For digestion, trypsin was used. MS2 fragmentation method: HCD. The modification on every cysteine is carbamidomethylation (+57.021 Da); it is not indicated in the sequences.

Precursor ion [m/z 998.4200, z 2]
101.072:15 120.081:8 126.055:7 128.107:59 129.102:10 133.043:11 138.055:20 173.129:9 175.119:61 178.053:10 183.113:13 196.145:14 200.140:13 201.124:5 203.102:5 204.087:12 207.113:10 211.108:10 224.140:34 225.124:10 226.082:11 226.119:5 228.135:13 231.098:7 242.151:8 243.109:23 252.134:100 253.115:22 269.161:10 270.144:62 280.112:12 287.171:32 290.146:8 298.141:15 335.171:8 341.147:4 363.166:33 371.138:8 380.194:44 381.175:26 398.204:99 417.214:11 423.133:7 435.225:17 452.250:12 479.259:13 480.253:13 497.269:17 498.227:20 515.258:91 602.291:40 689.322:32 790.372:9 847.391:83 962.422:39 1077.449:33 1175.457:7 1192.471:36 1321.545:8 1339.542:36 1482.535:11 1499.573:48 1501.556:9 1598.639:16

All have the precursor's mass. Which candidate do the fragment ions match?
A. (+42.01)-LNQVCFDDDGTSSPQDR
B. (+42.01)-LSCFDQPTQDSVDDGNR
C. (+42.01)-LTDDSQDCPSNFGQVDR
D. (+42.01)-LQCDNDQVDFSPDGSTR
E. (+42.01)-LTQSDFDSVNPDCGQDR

A, (+42.01)-LNQVCFDDDGTSSPQDR. Tally of matched b and y ions: 16 for A, 2 for B, 2 for C, 1 for D and 2 for E.

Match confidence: confident, 99%
Matched peaks:
175.119  y1 +R
290.146  y2 +D
515.258  y4 +PQ
602.291  y5 +S
689.322  y6 +S
790.372  y7 +T
847.391  y8 +G
962.422  y9 +D
1077.449  y10 +D
1192.471  y11 +D
1339.542  y12 +F
1499.573  y13 +C
1598.639  y14 +V
270.144  b2 +(+42.01)-LN
398.204  b3 +Q
497.269  b4 +V
498.227  y4-NH3
1175.457  y11-NH3
1321.545  y12-H2O
1482.535  y13-NH3
252.134  b2-H2O
253.115  b2-NH3
380.194  b3-H2O
381.175  b3-NH3
479.259  b4-H2O
128.107  a1
242.151  a2
200.140  int QV-CO
226.119  int PQ
228.135  int QV
243.109  int NQ
341.147  int PQD
423.133  int CFD
101.072  immonium Q
120.081  immonium F
133.043  immonium C(cam)